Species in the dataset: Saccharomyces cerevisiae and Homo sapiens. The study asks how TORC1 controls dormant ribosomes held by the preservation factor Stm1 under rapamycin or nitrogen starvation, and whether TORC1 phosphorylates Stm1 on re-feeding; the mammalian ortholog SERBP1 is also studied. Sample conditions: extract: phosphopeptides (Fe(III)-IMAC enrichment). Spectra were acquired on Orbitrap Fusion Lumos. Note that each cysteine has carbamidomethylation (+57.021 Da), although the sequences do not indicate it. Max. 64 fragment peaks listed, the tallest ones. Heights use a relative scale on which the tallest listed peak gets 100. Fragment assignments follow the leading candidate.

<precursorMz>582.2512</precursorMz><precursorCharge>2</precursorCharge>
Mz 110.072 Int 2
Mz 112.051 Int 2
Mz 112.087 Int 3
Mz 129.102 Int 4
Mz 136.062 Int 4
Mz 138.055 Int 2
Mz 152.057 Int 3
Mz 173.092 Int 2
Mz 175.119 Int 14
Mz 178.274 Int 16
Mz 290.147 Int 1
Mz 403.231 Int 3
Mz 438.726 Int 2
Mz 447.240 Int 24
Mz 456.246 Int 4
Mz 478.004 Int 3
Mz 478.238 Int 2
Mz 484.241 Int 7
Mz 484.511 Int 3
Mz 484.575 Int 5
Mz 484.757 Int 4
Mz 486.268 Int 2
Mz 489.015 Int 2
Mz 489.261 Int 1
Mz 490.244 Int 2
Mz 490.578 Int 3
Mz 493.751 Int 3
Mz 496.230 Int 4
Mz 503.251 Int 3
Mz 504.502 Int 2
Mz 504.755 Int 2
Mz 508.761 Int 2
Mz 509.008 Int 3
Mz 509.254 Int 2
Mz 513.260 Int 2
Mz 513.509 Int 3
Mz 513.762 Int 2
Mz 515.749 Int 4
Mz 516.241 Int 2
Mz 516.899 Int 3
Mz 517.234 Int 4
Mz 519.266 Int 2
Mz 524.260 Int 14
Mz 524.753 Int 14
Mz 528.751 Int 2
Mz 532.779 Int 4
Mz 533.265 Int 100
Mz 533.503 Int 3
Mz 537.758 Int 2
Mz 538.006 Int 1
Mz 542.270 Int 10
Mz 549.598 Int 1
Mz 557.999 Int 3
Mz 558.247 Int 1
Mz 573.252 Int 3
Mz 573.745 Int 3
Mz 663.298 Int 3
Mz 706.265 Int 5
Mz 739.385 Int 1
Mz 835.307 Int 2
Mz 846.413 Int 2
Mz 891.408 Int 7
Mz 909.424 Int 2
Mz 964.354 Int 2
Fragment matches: 110.072 = H immonium, 112.087 = R-17 immonium, 175.119 = y1, 290.147 = y2, 403.231 = y3, 447.240 = y7-98(2+), 486.268 = y4-98, 496.230 = y7(2+), 504.755 = y8-98(2+), 533.265 = precursor-98(2+), 573.252 = precursor-18(2+), 573.745 = precursor-17(2+), 663.298 = b6-98, 891.408 = b8-98
Leading candidate: GDHNRT(ph)LDR
Probability correct: 99%
Monoisotopic mass: 1162.4880 Da
Mass error: -0.2 ppm
Order taken from the database: G1-D2, H3-T6